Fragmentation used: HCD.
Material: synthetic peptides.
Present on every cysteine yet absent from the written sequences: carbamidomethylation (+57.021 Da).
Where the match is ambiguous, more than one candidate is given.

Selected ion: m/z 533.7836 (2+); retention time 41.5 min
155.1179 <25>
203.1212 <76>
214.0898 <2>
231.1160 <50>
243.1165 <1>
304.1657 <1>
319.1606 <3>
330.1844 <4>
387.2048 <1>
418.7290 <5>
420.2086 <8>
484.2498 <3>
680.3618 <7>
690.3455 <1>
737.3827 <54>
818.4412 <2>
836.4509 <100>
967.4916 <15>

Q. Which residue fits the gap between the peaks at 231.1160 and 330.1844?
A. The spacing comes out at 99.0684. That corresponds to valine (V), residue mass 99.0684.

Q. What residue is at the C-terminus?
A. Lysine (K)

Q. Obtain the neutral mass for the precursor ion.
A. Neutral mass: 1065.553 Da; formula: (m/z − 1.00728) × 2.

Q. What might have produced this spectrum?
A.
- VMVGFLTGDK, confident, 99%

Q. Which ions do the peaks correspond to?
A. 203.1212: a2, 231.1160: b2, 304.1657: internal-VGF, 319.1606: y3, 330.1844: b3, 387.2048: b4, 418.7290: y8++, 420.2086: y4, 484.2498: y9++, 680.3618: y6, 737.3827: y7, 818.4412: y8-H2O, 836.4509: y8, 967.4916: y9

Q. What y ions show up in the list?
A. y3, y4, y6, y7, y8 and y9.

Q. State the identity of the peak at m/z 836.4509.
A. Peak at m/z 836.4509, assigned y8: the last 8 residues (VGFLTGDK), charge 1+.

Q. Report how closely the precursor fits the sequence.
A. The error is -0.2 ppm relative to the theoretical m/z of 533.7837.

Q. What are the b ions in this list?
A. b2, b3 and b4.